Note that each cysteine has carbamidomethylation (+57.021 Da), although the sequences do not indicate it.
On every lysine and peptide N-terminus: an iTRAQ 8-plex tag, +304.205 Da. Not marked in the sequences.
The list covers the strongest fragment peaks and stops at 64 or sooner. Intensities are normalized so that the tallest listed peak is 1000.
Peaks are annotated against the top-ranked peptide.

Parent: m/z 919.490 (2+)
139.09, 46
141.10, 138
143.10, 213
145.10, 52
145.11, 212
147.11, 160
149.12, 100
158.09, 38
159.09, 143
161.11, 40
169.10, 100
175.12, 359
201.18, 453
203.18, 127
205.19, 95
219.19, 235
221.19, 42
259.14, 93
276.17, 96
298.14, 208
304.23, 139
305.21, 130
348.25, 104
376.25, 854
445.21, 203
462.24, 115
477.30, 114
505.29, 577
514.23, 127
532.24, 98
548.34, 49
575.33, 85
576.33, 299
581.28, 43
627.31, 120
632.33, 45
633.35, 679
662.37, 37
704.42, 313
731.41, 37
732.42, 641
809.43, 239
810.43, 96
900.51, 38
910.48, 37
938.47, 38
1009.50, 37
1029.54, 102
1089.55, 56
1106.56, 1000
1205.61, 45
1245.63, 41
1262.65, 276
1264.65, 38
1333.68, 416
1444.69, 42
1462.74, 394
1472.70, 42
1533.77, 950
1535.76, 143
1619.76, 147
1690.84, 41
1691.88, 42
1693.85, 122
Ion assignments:
| m/z | ion |
|---|---|
| 141.10 | internal-PA-CO |
| 158.09 | y1-NH3 |
| 159.09 | imm(W) |
| 169.10 | internal-PA |
| 175.12 | y1 |
| 259.14 | y2-NH3 |
| 276.17 | y2 |
| 298.14 | internal-PAE |
| 305.21 | intact tag |
| 348.25 | a1 |
| 376.25 | b1 |
| 445.21 | y3-NH3 |
| 462.24 | y3 |
| 477.30 | a2 |
| 505.29 | b2 |
| 532.24 | internal-PAEFS |
| 548.34 | a3 |
| 575.33 | y4 |
| 576.33 | b3 |
| 633.35 | b4 |
| 662.37 | y5 |
| 704.42 | a5 |
| 732.42 | b5 |
| 809.43 | y6 |
| 900.51 | b7 |
| 910.48 | prec-H2O++ |
| 938.47 | y7 |
| 1009.50 | y8 |
| 1029.54 | b8 |
| 1089.55 | y9-NH3 |
| 1106.56 | y9 |
| 1205.61 | y10 |
| 1245.63 | b10-H2O |
| 1262.65 | y11 |
| 1333.68 | y12 |
| 1462.74 | y13 |
Sequences that fit:
- AEAGVPAEFSIWTR	99%
Mods: only the fixed ones; Molecular formula: C77[13C]7H128N21[15N]O24; Calculated monoisotopic mass: 1836.9677 Da; Bonds covered: 13 of 13; Order not fixed by the main ion series: none

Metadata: The digesting enzyme was trypsin. Measurements were performed with Q Exactive as the instrument.